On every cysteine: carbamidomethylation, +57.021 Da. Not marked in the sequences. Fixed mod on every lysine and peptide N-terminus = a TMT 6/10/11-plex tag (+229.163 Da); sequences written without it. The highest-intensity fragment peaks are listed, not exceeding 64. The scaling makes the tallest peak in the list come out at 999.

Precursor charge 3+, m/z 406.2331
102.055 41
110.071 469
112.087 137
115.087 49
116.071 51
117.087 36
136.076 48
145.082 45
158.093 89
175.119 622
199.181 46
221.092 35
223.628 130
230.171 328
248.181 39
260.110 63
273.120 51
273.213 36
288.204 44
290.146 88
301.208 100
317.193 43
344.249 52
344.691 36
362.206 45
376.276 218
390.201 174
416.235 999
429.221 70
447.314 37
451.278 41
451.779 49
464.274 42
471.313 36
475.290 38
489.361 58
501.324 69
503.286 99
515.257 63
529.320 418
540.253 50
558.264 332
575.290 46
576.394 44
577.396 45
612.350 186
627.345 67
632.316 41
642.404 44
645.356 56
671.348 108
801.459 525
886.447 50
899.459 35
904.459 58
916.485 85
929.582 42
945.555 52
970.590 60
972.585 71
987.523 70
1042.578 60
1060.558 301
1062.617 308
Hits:
1. ADLIERDR (99%)
Modified residues: only the fixed ones
Formula: C48[13C]4H90N15[15N]O17
Theoretical neutral mass: 1215.6774 Da
Error: +0.0 ppm
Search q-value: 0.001
Residues the ladder does not order: none
Marked peaks: b2 at 416.235, y1 at 175.119, y6 at 801.459, b3 at 529.320, y4-NH3 at 558.264, whole tag at 230.171, imm. R-NH3 at 112.087, y3++ at 223.628, y5-NH3 at 671.348, b1 at 301.208, y1-NH3 at 158.093, y2 at 290.146, y7 at 916.485, y3-NH3 at 429.221, a3 at 501.324, b7 at 1042.578, y2-NH3 at 273.120, y4 at 575.290, b4 at 642.404, b6++ at 464.274, imm. E at 102.055, a1 at 273.213, y5++ at 344.691, y7-NH3 at 899.459

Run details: Sampled organism(s): Homo sapiens. Sample conditions: material: esophageal biopsy; multiplexed: Barrett's esophagus, paired adjacent normal and non-Barrett's control biopsies. Enzyme used for proteolysis: trypsin. These spectra were measured on Q Exactive HF-X. Charge deconvolution was applied to those fragments whose charge was readable.